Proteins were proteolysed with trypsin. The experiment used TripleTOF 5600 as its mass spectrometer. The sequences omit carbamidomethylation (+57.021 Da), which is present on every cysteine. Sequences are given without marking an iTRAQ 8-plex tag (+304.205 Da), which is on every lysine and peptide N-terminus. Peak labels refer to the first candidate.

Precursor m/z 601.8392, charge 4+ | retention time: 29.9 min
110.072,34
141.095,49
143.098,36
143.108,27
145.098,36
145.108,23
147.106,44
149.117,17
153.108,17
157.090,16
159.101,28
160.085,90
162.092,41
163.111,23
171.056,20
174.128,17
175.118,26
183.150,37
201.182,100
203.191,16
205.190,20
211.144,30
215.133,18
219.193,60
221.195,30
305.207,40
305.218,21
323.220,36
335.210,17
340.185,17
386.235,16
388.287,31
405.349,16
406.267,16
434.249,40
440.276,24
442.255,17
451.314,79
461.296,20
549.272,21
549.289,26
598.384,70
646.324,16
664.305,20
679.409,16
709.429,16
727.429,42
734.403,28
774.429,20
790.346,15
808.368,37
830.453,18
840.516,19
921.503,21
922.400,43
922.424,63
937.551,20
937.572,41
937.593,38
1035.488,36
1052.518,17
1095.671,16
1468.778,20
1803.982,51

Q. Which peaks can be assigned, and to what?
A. y1 (451.31), y2 (598.38), y3 (727.43), y4 (840.52), y5 (937.57), b1 (434.25), b2 (549.29), b3 (664.31), b5 (808.37), b6 (922.40), b7 (1035.49), b8 2+ (734.40), y3-H2O (709.43), b5-H2O (790.35), b10-H2O 2+ (830.45), a1 (406.27), int PLE (340.19)

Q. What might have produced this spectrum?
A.
1) EDDSGNLKPLEFK, probability 0.99

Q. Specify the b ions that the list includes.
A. b1, b2, b3, b5, b6, b7 and b8.

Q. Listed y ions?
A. y1, y2, y3, y4 and y5.